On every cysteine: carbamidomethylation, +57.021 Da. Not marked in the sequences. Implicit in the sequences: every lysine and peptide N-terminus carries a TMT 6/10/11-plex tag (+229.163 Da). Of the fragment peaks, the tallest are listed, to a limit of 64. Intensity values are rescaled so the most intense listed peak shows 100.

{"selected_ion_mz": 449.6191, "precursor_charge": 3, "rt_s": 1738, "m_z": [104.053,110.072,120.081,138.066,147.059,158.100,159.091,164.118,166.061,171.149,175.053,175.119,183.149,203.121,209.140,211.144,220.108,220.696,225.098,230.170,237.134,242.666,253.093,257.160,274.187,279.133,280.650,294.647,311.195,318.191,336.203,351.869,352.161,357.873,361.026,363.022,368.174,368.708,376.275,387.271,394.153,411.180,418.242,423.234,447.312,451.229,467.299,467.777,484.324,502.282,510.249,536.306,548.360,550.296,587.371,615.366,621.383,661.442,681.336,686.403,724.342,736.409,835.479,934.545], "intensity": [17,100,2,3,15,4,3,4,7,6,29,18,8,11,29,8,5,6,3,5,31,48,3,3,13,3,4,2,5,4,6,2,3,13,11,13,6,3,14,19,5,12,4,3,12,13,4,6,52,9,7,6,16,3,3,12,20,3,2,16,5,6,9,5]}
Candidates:
1) SQGLAITAK (high, 90%)
PTMs: only the fixed ones
Monoisotopic mass: 1345.8335 Da
Mass error: +1.5 ppm
Backbone bonds with an ion: 6 of 8
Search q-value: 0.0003
Neutral mass: 1345.835 Da
Peak annotations: 376.28 is y1+, 447.31 is y2+, 548.36 is y3+, 661.44 is y4+, 502.28 is b3+, 615.37 is b4+, 686.40 is b5+, 587.37 is a4+, 230.17 is cleaved tag

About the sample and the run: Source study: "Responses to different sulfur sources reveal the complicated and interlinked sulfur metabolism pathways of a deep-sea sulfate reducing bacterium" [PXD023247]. The sample was sourced from Oceanidesulfovibrio marinus. Sample details: run type: fraction series; strain: CS1; material: cells. Proteolytic enzyme: trypsin. The instrument in this experiment was Q Exactive Plus; ions were fragmented by HCD.